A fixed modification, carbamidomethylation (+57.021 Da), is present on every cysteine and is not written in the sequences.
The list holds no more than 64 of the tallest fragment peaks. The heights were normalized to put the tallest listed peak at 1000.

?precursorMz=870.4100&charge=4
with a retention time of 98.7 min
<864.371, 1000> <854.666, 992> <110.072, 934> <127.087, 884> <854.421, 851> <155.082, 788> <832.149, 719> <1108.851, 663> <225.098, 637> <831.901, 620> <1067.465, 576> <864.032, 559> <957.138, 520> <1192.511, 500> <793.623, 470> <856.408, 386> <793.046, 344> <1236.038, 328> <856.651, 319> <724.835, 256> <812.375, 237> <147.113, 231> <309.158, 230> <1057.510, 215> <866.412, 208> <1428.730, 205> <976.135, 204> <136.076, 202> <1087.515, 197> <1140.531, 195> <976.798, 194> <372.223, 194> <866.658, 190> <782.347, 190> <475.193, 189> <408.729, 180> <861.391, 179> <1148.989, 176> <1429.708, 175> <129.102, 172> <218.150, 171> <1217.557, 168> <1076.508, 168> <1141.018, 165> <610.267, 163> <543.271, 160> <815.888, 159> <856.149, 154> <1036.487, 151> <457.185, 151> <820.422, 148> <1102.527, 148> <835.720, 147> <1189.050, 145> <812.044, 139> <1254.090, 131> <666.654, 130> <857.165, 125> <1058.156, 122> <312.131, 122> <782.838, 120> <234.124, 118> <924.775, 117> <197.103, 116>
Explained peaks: 147.113 y1, 218.150 y2, 372.223 y4, 543.271 y12^2, 1140.531 y25^2, 1189.050 y26^2, 793.046 y26^3, 1217.557 y27^2, 812.044 y27^3, 835.720 y28^3, 924.775 y31^3, 957.138 y32^3, 976.135 y33^3, 1057.510 y35^3, 1076.508 y36^3, 1108.851 y37^3, 831.901 y37^4, 155.082 b2, 309.158 b4, 610.267 b7, 861.391 b10, 1102.527 b13, 1036.487 b35^3, 129.102 y1-H2O, 234.124 b3-H2O, 127.087 a2, 854.421 parent-CH4SO^4, 812.375 y27^3 isotope, 832.149 y37^4 isotope, 854.666 parent-CH4SO^4 isotope
Hits:
* GPPGPM[+15.9949]GPPGLAGPPGESGREGAPGAEGSPGRDGSPGAK | 0.90
Precursor mass error: -6.4 ppm
Explained intensity: 51%
From protein: Collagen alpha-1(I) chain (COL1A1, P02452)
Location: 995-1033
Taxon: Homo sapiens

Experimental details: The sample material stems from Homo sapiens. Frag. method: HCD.